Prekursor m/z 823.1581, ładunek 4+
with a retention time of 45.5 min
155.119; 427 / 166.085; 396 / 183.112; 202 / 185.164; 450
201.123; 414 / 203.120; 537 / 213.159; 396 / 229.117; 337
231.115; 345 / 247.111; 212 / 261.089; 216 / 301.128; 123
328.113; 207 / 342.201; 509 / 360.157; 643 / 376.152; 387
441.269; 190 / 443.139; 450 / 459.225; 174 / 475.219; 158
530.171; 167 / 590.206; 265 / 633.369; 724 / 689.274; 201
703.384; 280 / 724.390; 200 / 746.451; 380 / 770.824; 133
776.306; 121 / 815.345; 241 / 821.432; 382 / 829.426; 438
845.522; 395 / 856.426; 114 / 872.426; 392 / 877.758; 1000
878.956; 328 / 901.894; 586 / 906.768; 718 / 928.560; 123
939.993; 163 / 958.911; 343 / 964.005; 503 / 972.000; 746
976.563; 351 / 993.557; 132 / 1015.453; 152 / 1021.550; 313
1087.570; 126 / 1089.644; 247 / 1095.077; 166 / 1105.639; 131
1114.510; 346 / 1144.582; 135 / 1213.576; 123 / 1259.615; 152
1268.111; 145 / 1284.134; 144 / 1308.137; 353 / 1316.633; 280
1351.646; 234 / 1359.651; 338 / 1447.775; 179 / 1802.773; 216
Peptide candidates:
* VM[Oxidation]EVISPDDDFVWVHDYHLMVLPTFLR (likely)
* VMEVISPDDDFVWVHDYHLM[Oxidation]VLPTFLR (unlikely)
Same sequence; the site is what is uncertain.
Protein match: Alpha,alpha-trehalose-phosphate synthase [UDP-forming] 5 (TPS5, O23617)
What each peak is (best match):
155.119; 427 "n/a" / 166.085; 396 "n/a" / 183.112; 202 "b2-CH4SO" / 185.164; 450 "n/a"
201.123; 414 "n/a" / 203.120; 537 "n/a" / 213.159; 396 "n/a" / 229.117; 337 "n/a"
231.115; 345 "n/a" / 247.111; 212 "b2" / 261.089; 216 "n/a" / 301.128; 123 "n/a"
328.113; 207 "int PDD" / 342.201; 509 "int EVI" / 360.157; 643 "n/a" / 376.152; 387 "b3"
441.269; 190 "n/a" / 443.139; 450 "int PDDD" / 459.225; 174 "n/a" / 475.219; 158 "b4"
530.171; 167 "n/a" / 590.206; 265 "int PDDDF" / 633.369; 724 "y5" / 689.274; 201 "int PDDDFV"
703.384; 280 "n/a" / 724.390; 200 "n/a" / 746.451; 380 "y6" / 770.824; 133 "n/a"
776.306; 121 "n/a" / 815.345; 241 "n/a" / 821.432; 382 "y13(2+)" / 829.426; 438 "n/a"
845.522; 395 "y7" / 856.426; 114 "n/a" / 872.426; 392 "y21(3+)" / 877.758; 1000 "n/a"
878.956; 328 "n/a" / 901.894; 586 "n/a" / 906.768; 718 "n/a" / 928.560; 123 "n/a"
939.993; 163 "n/a" / 958.911; 343 "n/a" / 964.005; 503 "y15(2+)" / 972.000; 746 "n/a"
976.563; 351 "y8" / 993.557; 132 "n/a" / 1015.453; 152 "n/a" / 1021.550; 313 "n/a"
1087.570; 126 "n/a" / 1089.644; 247 "y9" / 1095.077; 166 "n/a" / 1105.639; 131 "n/a"
1114.510; 346 "n/a" / 1144.582; 135 "y18(2+)" / 1213.576; 123 "n/a" / 1259.615; 152 "y20(2+)"
1268.111; 145 "n/a" / 1284.134; 144 "n/a" / 1308.137; 353 "y21(2+)" / 1316.633; 280 "n/a"
1351.646; 234 "y22(2+)" / 1359.651; 338 "n/a" / 1447.775; 179 "n/a" / 1802.773; 216 "n/a"

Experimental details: This sample is of Arabidopsis thaliana origin. Enzyme: trypsin.